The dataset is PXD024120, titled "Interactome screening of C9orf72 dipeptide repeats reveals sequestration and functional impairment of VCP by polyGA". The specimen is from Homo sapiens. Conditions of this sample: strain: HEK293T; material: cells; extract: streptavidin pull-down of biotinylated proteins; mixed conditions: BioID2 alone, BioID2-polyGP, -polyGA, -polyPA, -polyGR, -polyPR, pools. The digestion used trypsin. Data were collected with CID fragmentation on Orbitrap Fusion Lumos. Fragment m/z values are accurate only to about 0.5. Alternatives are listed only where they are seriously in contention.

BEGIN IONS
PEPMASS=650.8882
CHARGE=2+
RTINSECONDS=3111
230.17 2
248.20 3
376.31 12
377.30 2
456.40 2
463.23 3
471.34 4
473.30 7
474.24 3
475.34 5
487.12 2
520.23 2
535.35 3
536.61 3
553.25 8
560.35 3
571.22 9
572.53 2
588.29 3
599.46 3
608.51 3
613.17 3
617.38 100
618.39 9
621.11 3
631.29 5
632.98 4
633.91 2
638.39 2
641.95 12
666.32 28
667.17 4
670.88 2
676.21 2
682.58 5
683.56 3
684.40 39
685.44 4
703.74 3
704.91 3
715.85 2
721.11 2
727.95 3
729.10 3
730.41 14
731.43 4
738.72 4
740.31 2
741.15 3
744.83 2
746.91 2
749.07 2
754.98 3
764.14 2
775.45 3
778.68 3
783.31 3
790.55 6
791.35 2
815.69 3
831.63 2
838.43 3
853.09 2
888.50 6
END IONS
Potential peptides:
  LDLAGTLPGSK[+229.1629] (confidence 0.99)
Formula: C55[13C]4H102N13[15N]O18
Calculated monoisotopic mass: 1299.7601 Da
Mass error: +1.3 ppm
Bond coverage: 6 of 10
Source protein: Proliferation marker protein Ki-67 (MKI67, P46013)
Residues: 1198-1208
Organism: Homo sapiens
Precursor neutral mass: 1299.762 Da
Fragment matches: 376.31 is y1, 463.23 is y2, 520.23 is y3, 617.38 is y4, 730.41 is y5, 888.50 is y7, 571.22 is b6, 684.40 is b7, 838.43 is b9, 553.25 is b6-H2O, 666.32 is b7-H2O, 641.95 is prec-H2O++, 377.30 is y1 13C, 618.39 is y4 13C, 667.17 is b7-H2O 13C, 685.44 is b7 13C, 731.43 is y5 13C